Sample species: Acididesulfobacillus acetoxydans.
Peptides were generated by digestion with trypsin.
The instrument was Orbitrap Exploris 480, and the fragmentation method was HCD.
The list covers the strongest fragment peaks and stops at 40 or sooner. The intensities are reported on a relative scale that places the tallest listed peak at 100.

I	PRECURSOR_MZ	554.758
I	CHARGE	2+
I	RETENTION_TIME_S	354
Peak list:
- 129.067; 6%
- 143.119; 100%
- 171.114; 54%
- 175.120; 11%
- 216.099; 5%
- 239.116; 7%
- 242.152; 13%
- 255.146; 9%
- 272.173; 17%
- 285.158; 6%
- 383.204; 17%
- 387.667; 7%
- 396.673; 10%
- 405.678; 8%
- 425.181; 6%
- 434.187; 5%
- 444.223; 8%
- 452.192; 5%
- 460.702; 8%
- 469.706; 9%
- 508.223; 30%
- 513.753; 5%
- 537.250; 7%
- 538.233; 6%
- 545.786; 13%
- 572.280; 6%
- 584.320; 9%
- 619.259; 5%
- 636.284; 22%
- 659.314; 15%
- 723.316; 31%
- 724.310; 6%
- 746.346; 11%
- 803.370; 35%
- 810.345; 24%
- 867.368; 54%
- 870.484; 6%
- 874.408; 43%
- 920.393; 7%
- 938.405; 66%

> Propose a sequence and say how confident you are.
GIAGSSQGM[+15.9949]ER 99%

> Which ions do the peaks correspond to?
175.120 is y1 +R; 508.223 is y4 +GM[+15.9949]E; 636.284 is y5 +Q; 723.316 is y6 +S; 810.345 is y7 +S; 405.678 is y7++; 867.368 is y8 +G; 434.187 is y8++; 938.405 is y9 +A; 469.706 is y9++; 171.114 is b2 +GI; 242.152 is b3 +A; 444.223 is y4-CH4SO; 572.280 is y5-CH4SO; 619.259 is y5-NH3; 659.314 is y6-CH4SO; 746.346 is y7-CH4SO; 396.673 is y7-H2O++; 803.370 is y8-CH4SO; 425.181 is y8-H2O++; 874.408 is y9-CH4SO; 920.393 is y9-H2O; 460.702 is y9-H2O++; 143.119 is a2; 129.067 is int. AG; 216.099 is int. SQ

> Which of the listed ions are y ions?
y1, y4, y5, y6, y7, y8 and y9.

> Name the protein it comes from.
Uridylate kinase (pyrH, A0A8S0VY35), residues 60 to 70.

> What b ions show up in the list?
b2 and b3.

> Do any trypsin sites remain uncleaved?
None present.